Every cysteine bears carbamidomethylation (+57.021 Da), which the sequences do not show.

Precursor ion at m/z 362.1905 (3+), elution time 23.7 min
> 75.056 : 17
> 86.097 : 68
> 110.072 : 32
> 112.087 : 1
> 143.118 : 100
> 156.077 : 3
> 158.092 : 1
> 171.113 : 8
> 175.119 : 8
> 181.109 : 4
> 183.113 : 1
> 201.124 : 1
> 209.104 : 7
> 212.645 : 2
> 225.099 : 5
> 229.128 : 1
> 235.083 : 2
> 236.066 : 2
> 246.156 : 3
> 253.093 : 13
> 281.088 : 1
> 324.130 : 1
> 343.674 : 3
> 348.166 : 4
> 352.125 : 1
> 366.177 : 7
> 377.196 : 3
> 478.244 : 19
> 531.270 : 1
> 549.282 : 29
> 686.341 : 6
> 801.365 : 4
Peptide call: GIIDHATMAR
Match probability: 99%
Elemental formula: C45H77N15O14S
Monoisotopic mass: 1083.5495 Da
Matched intensity: 91%
Protein: Dihydrodipicolinate synthase family protein (MLI01_02780, A0A4Y4B659)
Residues whose order the peaks leave open: G1-I2
Peak identities: 175.119 is y1 | 246.156 is y2 | 377.196 is y3 | 478.244 is y4 | 549.282 is y5 | 686.341 is y6 | 343.674 is y6²⁺ | 801.365 is y7 | 171.113 is b2 | 158.092 is y1-NH3 | 229.128 is y2-NH3 | 531.270 is y5-H2O | 143.118 is a2 | 181.109 is HA-CO internal | 209.104 is HA internal | 225.099 is DH-CO internal | 253.093 is DH internal | 324.130 is DHA internal | 366.177 is IDH internal | 86.097 is imm. L/I | 110.072 is imm. H | 112.087 is imm. R-NH3

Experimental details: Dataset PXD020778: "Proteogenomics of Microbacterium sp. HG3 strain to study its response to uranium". The biological source of the sample is Microbacterium sp. Recorded for this sample: strain: HG3. Proteolysis was carried out with trypsin. The data come from Q Exactive HF.